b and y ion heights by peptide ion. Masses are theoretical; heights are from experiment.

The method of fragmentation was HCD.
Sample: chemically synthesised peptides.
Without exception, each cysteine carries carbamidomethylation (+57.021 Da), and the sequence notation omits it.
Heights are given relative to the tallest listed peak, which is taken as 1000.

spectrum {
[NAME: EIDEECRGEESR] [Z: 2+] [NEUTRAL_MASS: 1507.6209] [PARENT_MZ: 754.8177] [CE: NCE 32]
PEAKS
576.241 1000 [y9++]
262.151 770 [y2]
1247.484 450 [b10]
447.198 350 [y7++]
690.296 310 [y11++]
511.720 220 [y8++]
391.194 200 [y3]
577.258 190 [y5]
1118.442 190 [b9]
175.119 160 [y1]
633.754 100 [y10++]
1334.516 70 [b11]
932.378 60 [b7]
243.134 50 [b2]
520.236 40 [y4]
}

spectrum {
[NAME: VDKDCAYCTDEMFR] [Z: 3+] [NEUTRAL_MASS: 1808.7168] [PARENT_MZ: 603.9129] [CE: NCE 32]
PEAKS
798.345 1000 [y6]
958.376 690 [y7]
697.297 670 [y5]
582.270 580 [y4]
689.292 500 [b6]
453.228 310 [y3]
175.119 230 [y1]
852.356 180 [b7]
322.187 140 [y2]
1121.439 130 [y8]
618.255 110 [b5]
855.831 100 [y13++]
458.225 90 [b4]
215.103 70 [b2]
343.198 50 [b3]
345.150 50 [b6++]
479.691 50 [y7++]
1192.476 40 [y9]
1352.507 40 [y10]
1467.534 40 [y11]
309.631 20 [b5++]
426.681 10 [b7++]
}

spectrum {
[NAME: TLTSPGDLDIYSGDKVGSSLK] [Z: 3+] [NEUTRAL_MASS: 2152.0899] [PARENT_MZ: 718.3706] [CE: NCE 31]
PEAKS
875.947 1000 [y17++]
215.139 560 [b2]
1140.589 310 [y11]
977.526 230 [y10]
919.463 190 [y18++]
969.986 160 [y19++]
491.282 140 [y5]
827.420 120 [y16++]
890.494 120 [y9]
1253.674 110 [y12]
316.187 100 [b3]
1368.701 100 [y13]
741.396 90 [y14++]
590.351 80 [y6]
147.113 70 [y1]
627.340 50 [y12++]
798.909 50 [y15++]
570.798 40 [y11++]
684.854 40 [y13++]
260.197 30 [y2]
347.229 30 [y3]
489.267 30 [y10++]
1481.785 30 [y14]
403.219 20 [b4]
434.261 20 [y4]
833.473 20 [y8]
1653.833 20 [y16]
359.727 10 [y7++]
445.751 10 [y9++]
1750.886 10 [y17]
}